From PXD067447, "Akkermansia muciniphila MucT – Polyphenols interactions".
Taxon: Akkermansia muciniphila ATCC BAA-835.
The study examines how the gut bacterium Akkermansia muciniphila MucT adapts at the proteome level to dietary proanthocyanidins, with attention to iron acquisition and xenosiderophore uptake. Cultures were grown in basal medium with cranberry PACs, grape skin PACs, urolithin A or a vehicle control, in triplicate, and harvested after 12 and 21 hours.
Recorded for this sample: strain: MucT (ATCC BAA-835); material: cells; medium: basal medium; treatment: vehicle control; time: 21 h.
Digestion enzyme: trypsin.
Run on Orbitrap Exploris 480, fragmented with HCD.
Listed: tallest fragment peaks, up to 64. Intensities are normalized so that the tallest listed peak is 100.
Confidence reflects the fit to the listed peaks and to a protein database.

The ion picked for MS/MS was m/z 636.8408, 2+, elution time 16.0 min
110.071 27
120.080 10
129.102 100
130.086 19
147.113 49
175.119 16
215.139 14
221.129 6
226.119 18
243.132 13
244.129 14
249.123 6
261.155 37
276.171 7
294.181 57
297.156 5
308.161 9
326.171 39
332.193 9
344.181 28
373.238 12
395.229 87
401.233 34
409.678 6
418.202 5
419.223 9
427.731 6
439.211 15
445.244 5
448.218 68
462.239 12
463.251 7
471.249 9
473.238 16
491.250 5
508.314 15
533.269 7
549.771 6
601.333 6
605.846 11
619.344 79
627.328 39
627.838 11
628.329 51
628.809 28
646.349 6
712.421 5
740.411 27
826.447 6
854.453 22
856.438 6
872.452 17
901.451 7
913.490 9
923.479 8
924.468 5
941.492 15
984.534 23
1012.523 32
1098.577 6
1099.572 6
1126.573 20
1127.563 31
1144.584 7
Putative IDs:
#1 RMIPEINSANK - 99%
Modified residues: none | Elemental formula: C53H93N17O17S | Bonds covered: 7 of 10 | From protein: DNA polymerase I (polA, B2UNN5) | Position in protein: 841-851 | Species: Akkermansia muciniphila | Precursor neutral mass: 1271.667 Da | Residues whose order the peaks leave open: R1-I3, P4-E5
Peak labels:
129.102 y1-H2O+
130.086 y1-NH3+
147.113 y1+
244.129 y2-NH3+
261.155 y2+
332.193 y3+
373.238 a3+
401.233 b3+
419.223 y4+
427.731 b7++
462.239 b8-H2O++
471.249 b8++
533.269 y5+
627.328 b5+
627.838 precursor-H2O++
628.329 precursor-NH3++
646.349 y6+
712.421 a6+
740.411 b6+
854.453 b7+
872.452 y8+
913.490 a8+
923.479 b8-H2O+
924.468 b8-NH3+
941.492 b8+
984.534 a9+
1012.523 b9+
1098.577 a10+
1099.572 a10+ iso1
1126.573 b10+